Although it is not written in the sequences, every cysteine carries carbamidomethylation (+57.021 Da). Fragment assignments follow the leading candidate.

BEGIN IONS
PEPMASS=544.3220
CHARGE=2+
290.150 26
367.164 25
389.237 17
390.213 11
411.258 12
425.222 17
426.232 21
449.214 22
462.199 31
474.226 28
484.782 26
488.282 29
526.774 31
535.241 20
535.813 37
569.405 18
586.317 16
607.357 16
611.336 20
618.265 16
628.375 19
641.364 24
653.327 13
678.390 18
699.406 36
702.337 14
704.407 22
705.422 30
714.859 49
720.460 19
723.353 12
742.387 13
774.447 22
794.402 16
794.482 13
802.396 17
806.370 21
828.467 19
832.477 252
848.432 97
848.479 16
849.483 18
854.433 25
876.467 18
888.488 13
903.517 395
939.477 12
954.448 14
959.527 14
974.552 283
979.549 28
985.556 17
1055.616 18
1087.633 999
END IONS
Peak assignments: 389.237 [y_3 +IEK]; 704.407 [y_5 +K(hib)T]; 832.477 [y_6 +Q]; 903.517 [y_7 +A]; 974.552 [y_8 +A]; 699.406 [b_6]; 794.482 [b_7-H2O]; 535.813 [parent-NH3++]; 1087.633 [parent]
Candidates, best first: {"IAAQK(hib)TIEK": "85%"}
Bonds covered: 5 of 8; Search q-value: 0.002; Source protein: Structural maintenance of chromosomes protein 2 (Smc2, Q8CG48); Position in protein: 179-187

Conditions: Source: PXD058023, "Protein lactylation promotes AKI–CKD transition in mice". The specimen is from Mus musculus. The proteins had been digested by trypsin. MS/MS acquired on timsTOF Pro. The software merged each recognised isotope cluster into one peak at charge 1.